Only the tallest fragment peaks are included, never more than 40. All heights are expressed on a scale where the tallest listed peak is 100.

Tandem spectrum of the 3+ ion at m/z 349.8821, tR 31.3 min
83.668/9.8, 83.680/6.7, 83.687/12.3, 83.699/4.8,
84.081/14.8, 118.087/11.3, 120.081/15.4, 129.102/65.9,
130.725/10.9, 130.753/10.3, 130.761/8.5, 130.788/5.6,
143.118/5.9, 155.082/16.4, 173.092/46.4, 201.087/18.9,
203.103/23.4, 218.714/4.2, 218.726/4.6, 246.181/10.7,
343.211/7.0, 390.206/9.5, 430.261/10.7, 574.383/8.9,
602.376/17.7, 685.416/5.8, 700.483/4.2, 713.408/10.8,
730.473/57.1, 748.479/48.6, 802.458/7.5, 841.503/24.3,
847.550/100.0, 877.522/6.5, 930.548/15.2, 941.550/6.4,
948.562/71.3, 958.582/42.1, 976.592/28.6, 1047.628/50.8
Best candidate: AEFKRAVKV
Confidence: firm
Modifications: none; Monoisotopic mass: 1046.6237 Da; Error: +0.8 ppm; Matched intensity: 44%; Cleavages seen: 5 of 8; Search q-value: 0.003; Taxon: Homo sapiens; Order not shown by the fragments: K4-V7
Fragment ions:
Imm-K-NH3 84.081
y1 118.087
Imm-F 120.081
a2 173.092
b2 201.087
y2 246.181
y6 700.483
b7 802.458
y7 847.550
b8 930.548
y8-H2O 958.582
y8 976.592
p 1047.628

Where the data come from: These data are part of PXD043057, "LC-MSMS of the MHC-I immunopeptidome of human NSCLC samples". The sample originates from Homo sapiens. There was no protease digestion in this experiment. The instrument was orbitrap.